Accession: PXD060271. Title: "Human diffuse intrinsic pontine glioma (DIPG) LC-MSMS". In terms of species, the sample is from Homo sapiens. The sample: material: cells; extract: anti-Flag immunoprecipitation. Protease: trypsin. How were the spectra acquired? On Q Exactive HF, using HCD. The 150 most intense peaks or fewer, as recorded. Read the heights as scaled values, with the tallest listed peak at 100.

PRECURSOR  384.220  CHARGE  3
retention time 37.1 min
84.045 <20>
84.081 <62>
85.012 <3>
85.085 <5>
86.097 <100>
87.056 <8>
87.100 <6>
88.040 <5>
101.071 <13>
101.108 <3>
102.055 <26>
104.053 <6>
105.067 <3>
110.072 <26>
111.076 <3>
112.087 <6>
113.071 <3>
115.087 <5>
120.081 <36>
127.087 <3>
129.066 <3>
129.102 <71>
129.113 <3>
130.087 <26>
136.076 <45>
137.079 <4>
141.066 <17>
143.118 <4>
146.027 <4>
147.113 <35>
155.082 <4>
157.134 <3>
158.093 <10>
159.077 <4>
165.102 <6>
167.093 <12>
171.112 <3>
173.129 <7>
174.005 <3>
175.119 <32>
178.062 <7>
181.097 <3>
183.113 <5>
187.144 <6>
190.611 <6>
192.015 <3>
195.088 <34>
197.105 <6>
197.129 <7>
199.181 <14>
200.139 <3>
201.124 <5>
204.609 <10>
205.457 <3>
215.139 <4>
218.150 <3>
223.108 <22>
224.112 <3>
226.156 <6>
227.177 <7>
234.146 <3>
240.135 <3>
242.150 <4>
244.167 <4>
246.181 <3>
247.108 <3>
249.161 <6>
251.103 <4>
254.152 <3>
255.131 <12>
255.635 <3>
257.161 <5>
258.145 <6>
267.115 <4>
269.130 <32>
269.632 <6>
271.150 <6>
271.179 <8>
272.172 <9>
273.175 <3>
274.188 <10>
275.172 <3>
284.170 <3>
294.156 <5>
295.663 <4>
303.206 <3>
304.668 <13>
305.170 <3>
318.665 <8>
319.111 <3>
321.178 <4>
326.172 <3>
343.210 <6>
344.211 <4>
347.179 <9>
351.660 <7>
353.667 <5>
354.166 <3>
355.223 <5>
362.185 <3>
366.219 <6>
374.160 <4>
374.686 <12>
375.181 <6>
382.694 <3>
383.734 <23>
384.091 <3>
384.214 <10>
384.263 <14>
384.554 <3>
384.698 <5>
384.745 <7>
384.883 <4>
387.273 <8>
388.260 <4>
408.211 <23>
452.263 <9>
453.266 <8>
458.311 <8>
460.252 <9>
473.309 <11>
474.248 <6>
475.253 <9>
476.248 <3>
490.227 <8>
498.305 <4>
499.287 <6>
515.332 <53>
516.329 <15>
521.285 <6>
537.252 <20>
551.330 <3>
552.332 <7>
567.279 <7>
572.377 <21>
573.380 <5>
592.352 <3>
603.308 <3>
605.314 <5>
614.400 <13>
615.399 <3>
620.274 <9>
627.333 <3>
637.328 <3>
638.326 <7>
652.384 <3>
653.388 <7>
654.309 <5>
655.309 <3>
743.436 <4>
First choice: GRH(cam)EVGALVR
Match confidence: tentative
Not ruled out: (cam)-GRHEVGALVR (speculative)
The fragments leave the site open.
Measured neutral mass: 1149.638 Da
Matched peaks under the best match: 175.119 (y1) | 274.188 (y2) | 387.273 (y3) | 458.311 (y4) | 515.332 (y5) | 614.400 (y6) | 743.436 (y7) | 408.211 (b3) | 204.609 (b3^2) | 537.252 (b4) | 269.130 (b4^2) | 318.665 (b5^2) | 347.179 (b6^2) | 158.093 (y1-NH3) | 257.161 (y2-NH3) | 498.305 (y5-NH3) | 197.105 (b2-NH3) | 242.150 (GAL internal) | 84.045 (Imm-E-H2O) | 86.097 (Imm-L/I) | 102.055 (Imm-E) | 110.072 (Imm-H) | 112.087 (Imm-R-NH3) | 129.113 (Imm-R) | 87.100 (Imm-L/I iso1) | 111.076 (Imm-H iso1) | 269.632 (b4^2 iso1) | 615.399 (y6 iso1)